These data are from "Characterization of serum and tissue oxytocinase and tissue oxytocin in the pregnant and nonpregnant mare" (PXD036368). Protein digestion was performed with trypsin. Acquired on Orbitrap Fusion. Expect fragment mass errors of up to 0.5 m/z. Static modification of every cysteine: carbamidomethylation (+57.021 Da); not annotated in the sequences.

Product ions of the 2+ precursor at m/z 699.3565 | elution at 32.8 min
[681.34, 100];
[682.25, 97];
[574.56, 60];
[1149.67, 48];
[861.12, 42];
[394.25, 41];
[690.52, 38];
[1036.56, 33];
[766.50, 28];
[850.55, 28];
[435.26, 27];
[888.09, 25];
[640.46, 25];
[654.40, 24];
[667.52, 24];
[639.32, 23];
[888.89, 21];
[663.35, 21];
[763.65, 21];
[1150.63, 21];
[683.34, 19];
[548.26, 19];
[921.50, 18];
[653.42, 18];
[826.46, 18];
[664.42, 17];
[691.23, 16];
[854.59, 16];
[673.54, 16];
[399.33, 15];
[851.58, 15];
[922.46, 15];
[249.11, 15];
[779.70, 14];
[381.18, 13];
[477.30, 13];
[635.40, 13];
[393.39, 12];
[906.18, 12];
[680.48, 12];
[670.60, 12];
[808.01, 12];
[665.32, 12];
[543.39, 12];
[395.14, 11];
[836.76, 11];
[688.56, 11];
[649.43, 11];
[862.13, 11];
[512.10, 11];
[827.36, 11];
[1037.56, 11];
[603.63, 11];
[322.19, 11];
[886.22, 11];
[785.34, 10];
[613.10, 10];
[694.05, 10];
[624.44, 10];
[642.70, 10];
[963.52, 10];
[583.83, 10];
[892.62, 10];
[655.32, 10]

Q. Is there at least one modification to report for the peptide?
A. Yes. Present: oxidation on M2.

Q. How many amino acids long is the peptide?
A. 12 amino acid residues.

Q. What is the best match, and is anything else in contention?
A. TM[Oxidation]LDASNTLFLR
How sure: 99%

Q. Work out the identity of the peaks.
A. 249.11 -> b2, 435.26 -> y3, 477.30 -> b4, 548.26 -> b5, 635.40 -> b6, 649.43 -> y5, 690.52 -> precursor-H2O²⁺, 850.55 -> y7, 851.58 -> y7 M+1, 921.50 -> y8, 963.52 -> b9, 1036.56 -> y9, 1037.56 -> y9 M+1, 1149.67 -> y10, 1150.63 -> y10 M+1

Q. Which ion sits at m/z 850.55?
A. m/z: 850.55 | Ion: y7 | Description: the last 7 residues (SNTLFLR), charge 1+

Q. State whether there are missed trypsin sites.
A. Count: 0.

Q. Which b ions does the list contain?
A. b2, b4, b5, b6 and b9.